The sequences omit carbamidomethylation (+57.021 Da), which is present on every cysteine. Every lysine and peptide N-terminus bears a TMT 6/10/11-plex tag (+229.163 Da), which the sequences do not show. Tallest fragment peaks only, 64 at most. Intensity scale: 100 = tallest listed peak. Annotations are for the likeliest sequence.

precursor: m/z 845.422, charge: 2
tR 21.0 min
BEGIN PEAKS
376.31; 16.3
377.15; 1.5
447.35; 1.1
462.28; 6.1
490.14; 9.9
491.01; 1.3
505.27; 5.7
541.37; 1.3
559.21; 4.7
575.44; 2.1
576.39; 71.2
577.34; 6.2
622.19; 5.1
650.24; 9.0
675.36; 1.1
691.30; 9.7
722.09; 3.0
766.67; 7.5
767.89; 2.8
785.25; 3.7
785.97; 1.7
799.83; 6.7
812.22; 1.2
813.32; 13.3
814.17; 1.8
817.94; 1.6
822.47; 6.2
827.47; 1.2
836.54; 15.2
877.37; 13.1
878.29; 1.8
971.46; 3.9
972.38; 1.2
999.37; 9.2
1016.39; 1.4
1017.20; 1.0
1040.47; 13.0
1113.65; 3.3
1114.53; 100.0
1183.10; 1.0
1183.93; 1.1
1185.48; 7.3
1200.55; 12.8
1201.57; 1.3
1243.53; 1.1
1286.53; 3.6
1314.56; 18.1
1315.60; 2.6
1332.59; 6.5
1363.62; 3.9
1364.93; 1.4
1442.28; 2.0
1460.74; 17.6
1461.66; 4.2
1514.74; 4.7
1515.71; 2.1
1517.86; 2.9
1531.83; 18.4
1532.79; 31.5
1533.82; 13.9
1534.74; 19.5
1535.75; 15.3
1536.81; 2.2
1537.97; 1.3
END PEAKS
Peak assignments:
- y1, 376.31
- y2, 505.27
- y3, 576.39
- y4, 691.30
- y5, 877.37
- y6, 1040.47
- y7, 1200.55
- y8, 1363.62
- b2, 490.14
- b3, 650.24
- b4, 813.32
- b5, 999.37
- b6, 1114.53
- b7, 1185.48
- b8, 1314.56
- y3-NH3, 559.21
- a2, 462.28
- a3, 622.19
- a4, 785.25
- a5, 971.46
- a8, 1286.53
- precursor-H2O^2, 836.54
- y1 M+1, 377.15
- b2 M+1, 491.01
- y3 M+1, 577.34
- b4 M+1, 814.17
- y5 M+1, 878.29
- y7 M+1, 1201.57
- b8 M+1, 1315.60
Top candidate: PYCYWDAEK - high, 99%
Modifications: only the fixed ones
Formula: C73[13C]8H114N14[15N]2O21S
Theoretical neutral mass: 1688.8274 Da
Share of listed intensity explained: 66%
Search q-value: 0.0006
From protein: Aspartate aminotransferase, cytoplasmic (Got1, P05201)
Taxon: Mus musculus
Neutral mass: 1688.829 Da

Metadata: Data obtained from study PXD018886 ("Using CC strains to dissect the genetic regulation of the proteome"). The specimen is from Mus musculus. Experimental condition: material: liver; strain: Collaborative Cross inbred strains (mixed); mixed: 10 Collaborative Cross mice of both sexes plus pooled reference channel. Proteins were cut into peptides with trypsin. Measured on Orbitrap Fusion Lumos (CID). Expect fragment mass errors of up to 0.5 m/z.